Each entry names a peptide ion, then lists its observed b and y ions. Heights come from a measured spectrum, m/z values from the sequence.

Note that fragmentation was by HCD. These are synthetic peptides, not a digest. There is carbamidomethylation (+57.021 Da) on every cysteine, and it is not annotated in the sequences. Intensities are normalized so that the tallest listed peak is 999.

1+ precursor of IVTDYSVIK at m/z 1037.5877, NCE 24
359.265, 201 = y3+
446.297, 441 = y4+
592.298, 227 = b5+
609.361, 804 = y5+
679.330, 569 = b6+
724.388, 192 = y6+
778.398, 999 = b7+
825.435, 318 = y7+
891.482, 815 = b8+

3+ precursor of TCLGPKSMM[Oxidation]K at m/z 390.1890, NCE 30
147.113, 571 = y1+
262.086, 237 = b2+
369.188, 507 = y6++
397.699, 999 = y7++
454.241, 488 = y8++
512.221, 347 = y4+
534.256, 612 = y9++
640.316, 171 = y5+
737.368, 66 = y6+
794.390, 409 = y7+

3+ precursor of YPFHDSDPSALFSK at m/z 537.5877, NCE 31
147.113, 199 = y1+
234.145, 505 = y2+
247.652, 14 = y4++
261.123, 78 = b2+
283.171, 81 = y5++
330.642, 77 = b5++
374.158, 43 = b6++
375.213, 999 = y7++
381.213, 588 = y3+
431.672, 391 = b7++
480.198, 33 = b8++
494.297, 377 = y4+
523.714, 36 = b9++
545.251, 90 = b4+
565.334, 588 = y5+
652.366, 720 = y6+
660.278, 81 = b5+
675.820, 185 = y12++
724.346, 456 = y13++
747.310, 40 = b6+
749.419, 927 = y7+
862.337, 772 = b7+
864.446, 66 = y8+
951.478, 111 = y9+
1046.421, 30 = b9+
1066.505, 172 = y10+
1117.458, 76 = b10+
1203.564, 53 = y11+

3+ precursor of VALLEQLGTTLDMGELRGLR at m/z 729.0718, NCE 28
171.113, 243 = b2+
175.119, 30 = y1+
284.197, 379 = b3+
307.708, 5 = y5++
345.224, 7 = y3+
397.281, 77 = b4+
466.261, 99 = y8++
523.774, 25 = y9++
526.324, 43 = b5+
580.316, 26 = y10++
614.410, 18 = y5+
630.840, 57 = y11++
654.382, 64 = b6+
681.364, 114 = y12++
709.875, 855 = y13++
766.417, 431 = y14++
830.446, 489 = y15++
894.967, 999 = y16++
931.514, 67 = y8+
951.509, 577 = y17++
1008.051, 259 = y18++
1043.570, 80 = y19++